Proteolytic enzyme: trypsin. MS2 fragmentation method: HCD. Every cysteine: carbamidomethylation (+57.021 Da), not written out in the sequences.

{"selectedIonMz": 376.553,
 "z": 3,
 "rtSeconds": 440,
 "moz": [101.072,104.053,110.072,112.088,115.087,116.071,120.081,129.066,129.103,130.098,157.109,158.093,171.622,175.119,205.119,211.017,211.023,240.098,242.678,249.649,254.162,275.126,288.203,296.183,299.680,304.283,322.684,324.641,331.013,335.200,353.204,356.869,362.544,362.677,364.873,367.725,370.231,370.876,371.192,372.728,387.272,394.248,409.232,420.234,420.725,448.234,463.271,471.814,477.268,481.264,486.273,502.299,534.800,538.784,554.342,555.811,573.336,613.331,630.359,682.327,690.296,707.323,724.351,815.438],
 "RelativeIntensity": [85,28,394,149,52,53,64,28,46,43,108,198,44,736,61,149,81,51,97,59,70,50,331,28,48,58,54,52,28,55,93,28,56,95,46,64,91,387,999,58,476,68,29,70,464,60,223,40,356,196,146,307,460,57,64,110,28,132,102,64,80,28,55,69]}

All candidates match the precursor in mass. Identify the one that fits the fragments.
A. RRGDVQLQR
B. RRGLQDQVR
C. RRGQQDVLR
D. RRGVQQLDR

Option C.

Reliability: 0.99
Fragment matches: 175.119 = y1 +R, 288.203 = y2 +L, 387.272 = y3 +V, 502.299 = y4 +D, 630.359 = y5 +Q, 815.438 = y7 +GQ, 486.273 = y8++ +R, 157.109 = b2++ +RR, 370.231 = b3 +G, 249.649 = b4++ +Q, 371.192 = b6++ +QD, 420.725 = b7++ +V, 477.268 = b8++ +L, 158.093 = y1-NH3, 613.331 = y5-NH3, 296.183 = b2-NH3, 353.204 = b3-NH3, 481.264 = b4-NH3, 724.351 = b6-NH3, 362.677 = b6-NH3++, 370.876 = precursor-NH3+++, 101.072 = imm. Q, 112.088 = imm. R-NH3